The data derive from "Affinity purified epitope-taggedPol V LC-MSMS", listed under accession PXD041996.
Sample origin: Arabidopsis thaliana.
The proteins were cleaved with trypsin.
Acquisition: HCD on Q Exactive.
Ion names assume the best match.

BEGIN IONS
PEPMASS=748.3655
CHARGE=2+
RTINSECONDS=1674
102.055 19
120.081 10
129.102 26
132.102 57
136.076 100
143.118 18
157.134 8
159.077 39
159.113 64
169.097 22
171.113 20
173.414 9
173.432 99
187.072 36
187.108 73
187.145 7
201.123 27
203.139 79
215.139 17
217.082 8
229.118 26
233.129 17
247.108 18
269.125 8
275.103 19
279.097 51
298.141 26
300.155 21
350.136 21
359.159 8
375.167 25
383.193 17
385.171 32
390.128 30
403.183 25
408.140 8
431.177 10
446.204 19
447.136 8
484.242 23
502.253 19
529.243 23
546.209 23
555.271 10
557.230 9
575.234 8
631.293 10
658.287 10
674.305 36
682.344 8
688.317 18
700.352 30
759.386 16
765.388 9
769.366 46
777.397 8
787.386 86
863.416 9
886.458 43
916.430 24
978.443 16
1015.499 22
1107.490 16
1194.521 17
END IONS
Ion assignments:
132.102 y1 +L
203.139 y2 +A
187.108 b2 +VS
431.177 b4 +ED
546.209 b5 +D
674.305 b6 +K
787.386 b7 +L
886.458 b8 +V
1015.499 b9 +E
300.155 y3-H2O
169.097 b2-H2O
298.141 b3-H2O
769.366 b7-H2O
159.113 a2
403.183 a4
759.386 a7
159.077 internal-DA-CO
187.072 internal-DA
201.123 internal-VE-CO
217.082 internal-SE
229.118 internal-VE
279.097 internal-YD
350.136 internal-YDA
359.159 internal-DDK
390.128 internal-EYD-H2O
408.140 internal-EYD
447.136 internal-SEDD
102.055 imm. E
136.076 imm. Y
Best hit: VSEDDKLVEYDAL
ID confidence: almost certain, 99%
PTMs: none
Chemical formula: C65H102N14O26
Bond coverage: 9 of 12
Neutral mass: 1494.716 Da
Residues the ladder does not order: V1-S2, E3-D4, Y10-D11